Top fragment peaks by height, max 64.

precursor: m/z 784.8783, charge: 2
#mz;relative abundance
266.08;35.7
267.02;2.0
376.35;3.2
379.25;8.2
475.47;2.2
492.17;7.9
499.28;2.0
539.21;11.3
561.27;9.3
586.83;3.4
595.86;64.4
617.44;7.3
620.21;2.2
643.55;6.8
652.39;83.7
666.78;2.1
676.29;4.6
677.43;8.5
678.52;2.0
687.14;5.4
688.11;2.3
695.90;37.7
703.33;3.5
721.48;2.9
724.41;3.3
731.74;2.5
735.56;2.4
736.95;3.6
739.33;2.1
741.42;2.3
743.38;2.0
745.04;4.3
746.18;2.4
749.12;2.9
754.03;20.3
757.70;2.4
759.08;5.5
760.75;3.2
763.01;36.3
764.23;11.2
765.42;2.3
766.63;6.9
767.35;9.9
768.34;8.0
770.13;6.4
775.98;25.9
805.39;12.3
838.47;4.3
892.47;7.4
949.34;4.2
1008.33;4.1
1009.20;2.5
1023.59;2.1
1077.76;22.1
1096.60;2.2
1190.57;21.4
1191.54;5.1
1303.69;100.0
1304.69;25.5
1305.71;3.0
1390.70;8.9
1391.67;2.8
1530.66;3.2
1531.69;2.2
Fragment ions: 266.08 is y2; 379.25 is y3; 492.17 is y4; 620.21 is y5; 677.43 is y6; 1008.33 is y9; 561.27 is b3; 676.29 is b4; 805.39 is b5; 892.47 is b6; 949.34 is b7; 1190.57 is b9; 1303.69 is b10; 1390.70 is b11; 775.98 is precursor-H2O^2+; 678.52 is y6 13C; 1009.20 is y9 13C; 1304.69 is b10 13C; 1391.67 is b11 13C
Candidate: [TMT6plex]-MTVDESGQLISC[Carbamidomethyl], probability 0.99
Mods: a TMT 6/10/11-plex tag on the N-terminus and carbamidomethylation on C12
Theoretical neutral mass: 1567.7425 Da
Precursor error: -0.3 ppm
Explained intensity: 41%
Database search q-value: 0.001
Protein match: WD repeat-containing protein 1 (WDR1, O75083)
Protein positions: 371-382
Observed mass: 1567.742 Da
Peptide ends: one end was not made by the enzyme
Order not shown by the fragments: M1-V3

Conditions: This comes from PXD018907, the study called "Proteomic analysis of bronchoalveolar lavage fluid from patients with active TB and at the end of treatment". The sample material stems from Homo sapiens. The proteins were cleaved with trypsin. Acquisition details: instrument Orbitrap Fusion Lumos, fragmentation CID. Fragments were measured at unit resolution, so match them within 0.5 m/z.